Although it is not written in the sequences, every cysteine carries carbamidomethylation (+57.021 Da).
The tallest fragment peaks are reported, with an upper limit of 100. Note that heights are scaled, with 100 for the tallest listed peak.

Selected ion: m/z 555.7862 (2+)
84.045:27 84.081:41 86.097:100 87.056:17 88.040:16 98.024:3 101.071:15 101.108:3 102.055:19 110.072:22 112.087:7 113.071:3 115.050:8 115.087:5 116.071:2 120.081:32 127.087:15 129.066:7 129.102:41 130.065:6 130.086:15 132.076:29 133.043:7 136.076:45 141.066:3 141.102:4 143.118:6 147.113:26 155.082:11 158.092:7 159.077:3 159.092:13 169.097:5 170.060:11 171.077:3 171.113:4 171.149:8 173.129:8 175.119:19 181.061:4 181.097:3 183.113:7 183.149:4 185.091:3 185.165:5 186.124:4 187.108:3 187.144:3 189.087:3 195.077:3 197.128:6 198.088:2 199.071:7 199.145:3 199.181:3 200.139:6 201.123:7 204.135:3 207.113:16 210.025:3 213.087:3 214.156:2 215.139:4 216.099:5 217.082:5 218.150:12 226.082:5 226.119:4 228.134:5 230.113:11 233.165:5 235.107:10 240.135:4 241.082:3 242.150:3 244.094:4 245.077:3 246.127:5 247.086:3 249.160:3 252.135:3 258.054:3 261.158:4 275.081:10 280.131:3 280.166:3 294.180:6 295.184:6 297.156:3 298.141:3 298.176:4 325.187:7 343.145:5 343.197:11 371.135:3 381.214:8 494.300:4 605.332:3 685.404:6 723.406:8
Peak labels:
147.113: y1 +K
218.150: y2 +A
381.214: y3 +Y
494.300: y4 +L
723.406: y6 +TQ
275.081: b2 +NC
129.102: y1-H2O
130.086: y1-NH3
200.139: y2-H2O
201.123: y2-NH3
605.332: y5-NH3
258.054: b2-NH3
371.135: b3-NH3
87.056: a1
247.086: a2
325.187: internal LTQ-H2O
343.197: internal LTQ
84.045: Q-NH3 immonium
84.081: K-NH3 immonium
86.097: L/I immonium
101.071: Q immonium
101.108: K immonium
133.043: C(cam) immonium
136.076: Y immonium
First choice: NCLTQLYAK
ID confidence: confident
PTMs: only the fixed ones; Elemental formula: C48H79N13O15S; Calculated mass: 1109.5539 Da; Precursor error: +3.5 ppm; Backbone bonds with an ion: 6 of 8; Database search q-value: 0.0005; Residues whose order the peaks leave open: N1-C2, T4-Q5

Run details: Peptides were produced with trypsin as the protease. The method of fragmentation was HCD.